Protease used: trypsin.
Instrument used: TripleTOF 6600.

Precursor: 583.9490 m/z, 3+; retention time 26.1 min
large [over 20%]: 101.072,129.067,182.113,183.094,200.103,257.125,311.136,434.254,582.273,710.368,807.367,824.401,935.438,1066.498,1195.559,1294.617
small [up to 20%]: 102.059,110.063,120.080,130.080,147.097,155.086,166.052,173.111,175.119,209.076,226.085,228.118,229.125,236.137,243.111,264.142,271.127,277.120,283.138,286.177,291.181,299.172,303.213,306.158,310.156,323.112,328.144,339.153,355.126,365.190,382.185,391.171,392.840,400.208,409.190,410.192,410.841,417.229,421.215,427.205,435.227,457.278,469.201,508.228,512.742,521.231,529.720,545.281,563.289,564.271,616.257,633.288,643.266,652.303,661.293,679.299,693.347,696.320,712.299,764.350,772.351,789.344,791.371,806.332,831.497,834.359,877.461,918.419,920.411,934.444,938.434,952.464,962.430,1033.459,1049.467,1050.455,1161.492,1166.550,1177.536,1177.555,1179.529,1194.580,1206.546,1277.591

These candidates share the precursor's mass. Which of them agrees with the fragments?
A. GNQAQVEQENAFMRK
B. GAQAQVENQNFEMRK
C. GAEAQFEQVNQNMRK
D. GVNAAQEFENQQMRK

B
Matched b and y ions: 2 for A, 11 for B, 3 for C and 2 for D.

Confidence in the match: 99%
Ions assigned: 101.07 a2 | 120.08 Imm-F | 129.07 b2 | 200.10 int. AQ | 229.13 a3 | 257.13 b3 | 277.12 int. FE | 299.17 int. AQV | 303.21 y2 | 310.16 b4-18 | 311.14 b4-17 | 417.23 y3-17 | 434.25 y3 | 545.28 y4-18 | 563.29 y4 | 693.35 y5-17 | 710.37 y5 | 807.37 y6-17 | 824.40 y6 | 934.44 y7-18 | 935.44 y7-17 | 952.46 y7 | 1049.47 y8-17 | 1066.50 y8 | 1177.54 y9-18 | 1195.56 y9 | 1277.59 y10-17 | 1294.62 y10